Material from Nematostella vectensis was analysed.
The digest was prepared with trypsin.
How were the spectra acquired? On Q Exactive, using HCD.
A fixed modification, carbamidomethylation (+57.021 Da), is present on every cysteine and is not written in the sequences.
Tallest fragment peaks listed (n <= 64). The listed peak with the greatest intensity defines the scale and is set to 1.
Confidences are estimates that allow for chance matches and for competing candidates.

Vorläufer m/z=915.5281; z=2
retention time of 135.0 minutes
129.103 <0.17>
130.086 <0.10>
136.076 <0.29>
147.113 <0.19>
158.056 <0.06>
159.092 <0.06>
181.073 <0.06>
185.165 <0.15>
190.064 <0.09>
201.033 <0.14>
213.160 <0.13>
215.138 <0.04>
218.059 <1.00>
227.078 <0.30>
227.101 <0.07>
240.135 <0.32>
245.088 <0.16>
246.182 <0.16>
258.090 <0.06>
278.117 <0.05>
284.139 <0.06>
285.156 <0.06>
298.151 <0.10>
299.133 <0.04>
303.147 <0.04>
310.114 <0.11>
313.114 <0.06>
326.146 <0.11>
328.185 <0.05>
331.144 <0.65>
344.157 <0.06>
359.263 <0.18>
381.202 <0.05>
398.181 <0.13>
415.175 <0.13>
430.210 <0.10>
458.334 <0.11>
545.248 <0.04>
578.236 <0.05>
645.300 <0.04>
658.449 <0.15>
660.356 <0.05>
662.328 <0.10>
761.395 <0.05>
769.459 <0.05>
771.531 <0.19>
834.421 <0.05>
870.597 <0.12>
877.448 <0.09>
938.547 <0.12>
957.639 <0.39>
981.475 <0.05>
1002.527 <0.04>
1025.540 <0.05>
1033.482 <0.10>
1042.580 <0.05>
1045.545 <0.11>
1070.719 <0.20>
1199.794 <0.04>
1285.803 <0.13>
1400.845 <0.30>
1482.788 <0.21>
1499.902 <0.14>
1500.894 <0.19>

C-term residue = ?
Residue: lysine (K).

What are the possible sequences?
1. GCIVDSQLSVLSLVIVK (0.99)

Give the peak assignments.
129.103 is y1-H2O+; 130.086 is y1-NH3+; 147.113 is y1+; 185.165 is int(IV-CO); 190.064 is a2+; 213.160 is int(IV); 218.059 is b2+; 246.182 is y2+; 303.147 is a3+; 328.185 is int(IVD); 331.144 is b3+; 359.263 is y3+; 430.210 is b4+; 458.334 is y4+; 545.248 is b5+; 658.449 is y6+; 771.531 is y7+; 870.597 is y8+; 957.639 is y9+; 1070.719 is y10+; 1285.803 is y12+; 1400.845 is y13+; 1499.902 is y14+; 1500.894 is y14+ M+1

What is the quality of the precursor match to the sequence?
m/z calculated: 915.5239. Resulting error: +4.6 ppm.

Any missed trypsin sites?
None.